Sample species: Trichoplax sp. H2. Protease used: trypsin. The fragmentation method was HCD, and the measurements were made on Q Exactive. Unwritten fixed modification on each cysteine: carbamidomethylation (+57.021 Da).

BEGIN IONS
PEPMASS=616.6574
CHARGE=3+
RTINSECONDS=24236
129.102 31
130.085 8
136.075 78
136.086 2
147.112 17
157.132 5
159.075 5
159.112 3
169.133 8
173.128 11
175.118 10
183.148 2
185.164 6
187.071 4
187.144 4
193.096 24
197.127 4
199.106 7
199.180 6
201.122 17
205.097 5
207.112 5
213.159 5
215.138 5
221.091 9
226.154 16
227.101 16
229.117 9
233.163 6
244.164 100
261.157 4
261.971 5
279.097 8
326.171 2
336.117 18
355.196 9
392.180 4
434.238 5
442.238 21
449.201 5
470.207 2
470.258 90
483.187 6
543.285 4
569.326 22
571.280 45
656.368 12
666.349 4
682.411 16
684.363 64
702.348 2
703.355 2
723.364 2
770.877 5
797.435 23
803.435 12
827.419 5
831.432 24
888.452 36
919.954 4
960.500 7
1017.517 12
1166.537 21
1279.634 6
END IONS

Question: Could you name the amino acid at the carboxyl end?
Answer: It is lysine (K).

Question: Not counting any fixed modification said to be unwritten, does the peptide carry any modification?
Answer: The answer is no.

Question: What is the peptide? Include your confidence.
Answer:
1. RGLDELFGYDLVPEPK	firm

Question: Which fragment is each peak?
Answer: 244.164 (y2), 470.258 (y4), 136.075 (imm(Y)), 684.363 (b6), 571.280 (b5), 888.452 (b8), 129.102 (y1-H2O), 193.096 (int. GY-CO), 831.432 (b7), 797.435 (y7), 569.326 (y5), 442.238 (b4), 1166.537 (b10), 336.117 (int. GYD), 147.112 (y1), 201.122 (int. LD-CO), 227.101 (int. PE), 682.411 (y6), 226.154 (y2-H2O), 1017.517 (y9), 803.435 (a7), 656.368 (a6), 229.117 (int. LD), 355.196 (y3-H2O), 221.091 (int. GY), 279.097 (int. YD), 169.133 (int. VP-CO), 130.085 (y1-NH3), 960.500 (y8), 199.106 (int. PE-CO), 1279.634 (b11), 233.163 (int. LF-CO), 483.187 (int. FGYD), 185.164 (int. LV-CO), 449.201 (int. GYDL), 213.159 (int. LV), 205.097 (int. FG), 543.285 (a5), 197.127 (int. VP), 666.349 (b6-H2O), 392.180 (int. YDL), 261.157 (int. LF), 326.171 (int. VPE)